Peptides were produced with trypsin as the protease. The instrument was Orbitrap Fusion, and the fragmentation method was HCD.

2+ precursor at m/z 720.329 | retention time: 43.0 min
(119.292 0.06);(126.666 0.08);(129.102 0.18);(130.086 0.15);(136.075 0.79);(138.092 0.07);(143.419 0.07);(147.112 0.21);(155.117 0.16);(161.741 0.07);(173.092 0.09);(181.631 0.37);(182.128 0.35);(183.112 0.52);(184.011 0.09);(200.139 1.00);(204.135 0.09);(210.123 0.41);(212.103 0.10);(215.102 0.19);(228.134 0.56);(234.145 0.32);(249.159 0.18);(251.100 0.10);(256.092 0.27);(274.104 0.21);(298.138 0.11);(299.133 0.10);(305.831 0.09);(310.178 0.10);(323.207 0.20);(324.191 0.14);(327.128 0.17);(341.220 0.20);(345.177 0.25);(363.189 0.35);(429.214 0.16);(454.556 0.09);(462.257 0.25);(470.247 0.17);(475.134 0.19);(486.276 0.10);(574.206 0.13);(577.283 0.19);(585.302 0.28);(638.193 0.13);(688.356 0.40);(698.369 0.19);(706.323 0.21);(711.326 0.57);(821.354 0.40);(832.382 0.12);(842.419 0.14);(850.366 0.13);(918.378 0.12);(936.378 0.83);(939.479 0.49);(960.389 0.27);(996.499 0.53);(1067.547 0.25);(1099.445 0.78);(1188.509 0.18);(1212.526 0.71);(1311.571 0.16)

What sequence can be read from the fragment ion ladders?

The precursor has m/z 720.329 and charge 2+, which gives a neutral mass of 1438.643 Da.

The y ladder begins at 19.018 (water plus a proton) and is read from the C-terminus:
y1 147.112: +128.094 = K
y2 234.145: +87.033 = S
y3 363.189: +129.044 = E
y4 462.257: +99.068 = V
y5 577.283: +115.026 = D
y6 706.323: +129.040 = E
y7 821.354: +115.031 = D
y8 936.378: +115.024 = D
y9 1099.445: +163.067 = Y
y10 1212.526: +113.081 = L/I
Remainder from the last y ion to MH+: 227.12 = maybe A + R, or L/I + N, or Q + V; order not shown

b series, N-terminal end first, starting from the mass of a proton (1.007):
b2 228.134: +227.127 = maybe A + R, or L/I + N, or Q + V; order not shown
b3 341.220: +113.086 = L/I

Partial sequence: (227.127 Da)LYDDEDVESK. L is written for L/I.

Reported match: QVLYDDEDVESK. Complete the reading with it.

227.127 Da is QV, whose residues add up to 227.127.
Its calculated mass is 1438.646 Da, and the precursor gives 1438.643.

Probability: 0.99
Assignments: 147.112: y1, 234.145: y2, 363.189: y3, 462.257: y4, 577.283: y5, 706.323: y6, 821.354: y7, 936.378: y8, 1099.445: y9, 1212.526: y10, 228.134: b2, 341.220: b3, 129.102: y1-H2O, 130.086: y1-NH3, 345.177: y3-H2O, 918.378: y8-H2O, 210.123: b2-H2O, 323.207: b3-H2O, 324.191: b3-NH3, 486.276: b4-H2O, 960.389: b8-H2O, 1188.509: b10-H2O, 200.139: a2, 711.326: prec-H2O 2+, 215.102: int(DV), 475.134: int(DDED), 136.075: Y immonium